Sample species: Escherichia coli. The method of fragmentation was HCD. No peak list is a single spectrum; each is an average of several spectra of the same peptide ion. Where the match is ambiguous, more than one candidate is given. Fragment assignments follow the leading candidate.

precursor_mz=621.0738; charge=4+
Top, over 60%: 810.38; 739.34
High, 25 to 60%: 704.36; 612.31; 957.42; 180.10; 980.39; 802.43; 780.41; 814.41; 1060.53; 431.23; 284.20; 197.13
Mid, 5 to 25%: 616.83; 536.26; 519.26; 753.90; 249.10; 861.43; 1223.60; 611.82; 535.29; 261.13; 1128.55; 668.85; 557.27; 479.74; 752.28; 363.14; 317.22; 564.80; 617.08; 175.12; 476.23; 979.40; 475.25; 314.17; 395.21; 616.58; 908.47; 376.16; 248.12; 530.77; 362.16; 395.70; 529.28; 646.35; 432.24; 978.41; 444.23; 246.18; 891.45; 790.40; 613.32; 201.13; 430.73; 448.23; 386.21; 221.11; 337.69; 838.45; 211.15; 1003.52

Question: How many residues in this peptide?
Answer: Length: 23 residues.

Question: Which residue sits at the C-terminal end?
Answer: Lysine (K).

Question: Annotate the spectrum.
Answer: 246.18 [y2+], 317.22 [y3+], 432.24 [y4+], 646.35 [y6+], 1003.52 [y9+], 1060.53 [y10+], 530.77 [y10++], 1223.60 [y11+], 612.31 [y11++], 668.85 [y12++], 704.36 [y13++], 753.90 [y14++], 802.43 [y15++], 535.29 [y15+++], 248.12 [b2-H2O+], 249.10 [b2-NH3+], 362.16 [b3-H2O+], 363.14 [b3-NH3+], 475.25 [b4-H2O+], 476.23 [b4-NH3+], 337.69 [b6-H2O++], 790.40 [b7-NH3+], 395.21 [b7-H2O++], 395.70 [b7-NH3++], 861.43 [b8-NH3+], 430.73 [b8-H2O++], 479.74 [b9-NH3++], 529.28 [b10-NH3++], 564.80 [b11-NH3++], 616.58 [precursor-H2O++++], 616.83 [precursor-NH3++++], 197.13 [PV internal], 284.20 [VAL internal], 386.21 [KADA internal], 617.08 [precursor-NH3++++ M+1]

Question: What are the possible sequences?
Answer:
1. QHNLKADAPVALYGNDKDVDAVK - near certain, 99%

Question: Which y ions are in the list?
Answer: y2, y3, y4, y6, y9, y10, y11, y12, y13, y14 and y15.